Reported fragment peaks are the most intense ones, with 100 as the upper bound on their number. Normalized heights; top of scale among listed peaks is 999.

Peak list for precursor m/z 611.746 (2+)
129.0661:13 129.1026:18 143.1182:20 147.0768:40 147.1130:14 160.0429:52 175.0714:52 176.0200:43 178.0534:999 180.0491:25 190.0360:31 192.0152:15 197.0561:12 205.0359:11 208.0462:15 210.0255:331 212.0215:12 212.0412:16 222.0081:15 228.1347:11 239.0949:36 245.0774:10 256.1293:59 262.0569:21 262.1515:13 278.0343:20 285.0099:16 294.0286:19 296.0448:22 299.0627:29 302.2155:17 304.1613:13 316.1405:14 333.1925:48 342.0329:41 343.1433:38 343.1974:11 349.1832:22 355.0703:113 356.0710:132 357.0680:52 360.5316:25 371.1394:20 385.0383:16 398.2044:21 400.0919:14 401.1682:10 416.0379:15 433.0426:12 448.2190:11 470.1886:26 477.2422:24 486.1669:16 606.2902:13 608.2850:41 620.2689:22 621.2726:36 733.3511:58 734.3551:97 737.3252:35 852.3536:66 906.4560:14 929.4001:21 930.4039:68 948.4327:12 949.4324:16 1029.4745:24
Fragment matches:
262.1515	y2
343.1433	a4
349.1832	y3
371.1394	b4
477.2422	y4
486.1669	b5
608.2850	y5
737.3252	y6
852.3536	y7
Ranked matches:
#1 C(+39.99)GGIDEMQSSR | less likely
Observed mass: 1221.477 Da

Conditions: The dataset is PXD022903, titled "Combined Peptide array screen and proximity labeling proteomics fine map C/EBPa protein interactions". The sample is from Homo sapiens. Experimental condition: strain: NB4; material: cells; extract: neutravidin pulldown of biotinylated proteins; method: BioID, label-free DDA, Q Exactive HF-X. The protease here was trypsin. Fragmentation was done with HCD.